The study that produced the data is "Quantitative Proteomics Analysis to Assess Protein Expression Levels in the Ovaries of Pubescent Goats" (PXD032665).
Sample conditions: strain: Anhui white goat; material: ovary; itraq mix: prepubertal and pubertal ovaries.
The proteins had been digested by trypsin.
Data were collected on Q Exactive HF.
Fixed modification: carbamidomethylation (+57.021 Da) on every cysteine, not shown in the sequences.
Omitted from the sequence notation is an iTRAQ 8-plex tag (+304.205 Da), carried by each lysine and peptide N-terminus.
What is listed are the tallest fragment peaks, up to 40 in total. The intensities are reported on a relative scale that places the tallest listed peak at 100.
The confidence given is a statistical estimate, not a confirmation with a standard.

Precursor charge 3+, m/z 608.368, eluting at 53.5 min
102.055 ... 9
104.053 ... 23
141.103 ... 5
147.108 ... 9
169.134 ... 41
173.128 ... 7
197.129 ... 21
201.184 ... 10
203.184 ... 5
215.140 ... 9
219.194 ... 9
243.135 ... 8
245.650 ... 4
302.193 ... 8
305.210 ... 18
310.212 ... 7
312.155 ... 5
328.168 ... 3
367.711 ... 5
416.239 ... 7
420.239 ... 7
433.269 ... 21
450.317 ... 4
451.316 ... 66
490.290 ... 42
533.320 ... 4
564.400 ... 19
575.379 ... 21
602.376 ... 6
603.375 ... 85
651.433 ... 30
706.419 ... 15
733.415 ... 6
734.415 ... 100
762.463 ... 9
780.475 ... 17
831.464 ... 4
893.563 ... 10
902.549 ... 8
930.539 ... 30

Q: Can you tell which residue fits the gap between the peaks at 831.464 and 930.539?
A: Observed difference: 99.075. Matching residue: valine (V). Residue mass: 99.068.

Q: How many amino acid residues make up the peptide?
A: It contains 11 residues.

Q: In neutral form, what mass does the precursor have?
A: 1822.082 Da; that is (m/z − 1.00728) times 3.

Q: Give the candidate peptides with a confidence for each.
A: QGLMPVLESLK
Posterior probability: 0.99

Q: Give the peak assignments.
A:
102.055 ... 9 Imm-E
104.053 ... 23 Imm-M
141.103 ... 5 ?
147.108 ... 9 ?
169.134 ... 41 internal-PV-CO
173.128 ... 7 ?
197.129 ... 21 internal-PV
201.184 ... 10 ?
203.184 ... 5 ?
215.140 ... 9 internal-LE-CO
219.194 ... 9 ?
243.135 ... 8 internal-LE
245.650 ... 4 ?
302.193 ... 8 ?
305.210 ... 18 tag ion
310.212 ... 7 internal-PVL
312.155 ... 5 ?
328.168 ... 3 internal-MPV
367.711 ... 5 ?
416.239 ... 7 ?
420.239 ... 7 ?
433.269 ... 21 b1
450.317 ... 4 ?
451.316 ... 66 y1
490.290 ... 42 b2
533.320 ... 4 ?
564.400 ... 19 y2
575.379 ... 21 a3
602.376 ... 6 ?
603.375 ... 85 b3
651.433 ... 30 y3
706.419 ... 15 a4
733.415 ... 6 ?
734.415 ... 100 b4
762.463 ... 9 y4-H2O
780.475 ... 17 y4
831.464 ... 4 b5
893.563 ... 10 y5
902.549 ... 8 ?
930.539 ... 30 b6

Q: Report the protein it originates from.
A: Apolipoprotein A-I (A0A8C2NYH8), residues 237 to 247; it is shared, with other genes numbering 1.

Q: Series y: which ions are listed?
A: y1, y2, y3, y4 and y5.